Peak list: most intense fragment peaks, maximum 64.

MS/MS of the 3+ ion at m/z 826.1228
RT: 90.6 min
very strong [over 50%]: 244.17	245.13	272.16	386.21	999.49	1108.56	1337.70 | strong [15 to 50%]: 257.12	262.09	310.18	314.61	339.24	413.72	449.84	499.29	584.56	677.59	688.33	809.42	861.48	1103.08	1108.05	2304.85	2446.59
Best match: K(+72.02)ANLQQAIVTPLKPVDNTYYK, 0.40
Measured neutral mass: 2475.347 Da
Peak labels: [(999.49, "y8+"), (244.17, "a2+"), (386.21, "b3+"), (1337.70, "y11+"), (272.16, "b2+"), (310.18, "y2+"), (499.29, "b4+"), (339.24, "internal-PLK"), (688.33, "y5+"), (1103.08, "y19++"), (809.42, "b7-NH3+"), (413.72, "b7++"), (257.12, "internal-QQ"), (861.48, "y15++")]

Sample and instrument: The sample was sourced from Homo sapiens. The sample: strain: HepG2; material: cells; health: hepatoblastoma; genotype: wild type; extract: lysine lactylation peptide enrichment (pan anti-Kla). The digest was prepared with trypsin. Peptides were fragmented with HCD and the spectra were recorded on Q Exactive HF.